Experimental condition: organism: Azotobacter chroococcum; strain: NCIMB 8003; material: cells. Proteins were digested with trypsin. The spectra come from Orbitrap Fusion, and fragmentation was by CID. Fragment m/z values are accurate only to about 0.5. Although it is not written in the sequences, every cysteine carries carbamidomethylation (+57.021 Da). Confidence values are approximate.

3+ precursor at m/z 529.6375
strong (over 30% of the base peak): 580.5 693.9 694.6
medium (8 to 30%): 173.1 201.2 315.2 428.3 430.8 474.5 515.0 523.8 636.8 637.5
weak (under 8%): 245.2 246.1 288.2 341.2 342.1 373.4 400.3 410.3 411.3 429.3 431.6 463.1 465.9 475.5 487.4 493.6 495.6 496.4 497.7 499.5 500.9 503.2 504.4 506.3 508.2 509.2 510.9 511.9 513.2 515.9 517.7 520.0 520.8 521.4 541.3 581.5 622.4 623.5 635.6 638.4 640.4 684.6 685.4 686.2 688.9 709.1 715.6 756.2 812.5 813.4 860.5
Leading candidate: SINLLVSDEELKAR
Chance of being right: 99%
Calculated mass: 1585.8675 Da; Precursor mass error: +14.6 ppm; Intensity explained: 53%; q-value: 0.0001; Measured neutral mass: 1585.891 Da; Order not shown by the fragments: S1-I2, D8-E10, L11-R14
Matched peaks: a2 173.1 | b2 201.2 | b3 315.2 | b4-H2O 410.3 | b4 428.3 | b4 isotope 429.3 | y7^2+ 430.8 | y8^2+ 474.5 | y4 487.4 | y9-H2O^2+ 515.0 | b5 541.3 | y10^2+ 580.5 | b6-H2O 622.4 | b6-NH3 623.5 | y11^2+ 636.8 | b6 640.4 | y12^2+ 693.9 | y7 860.5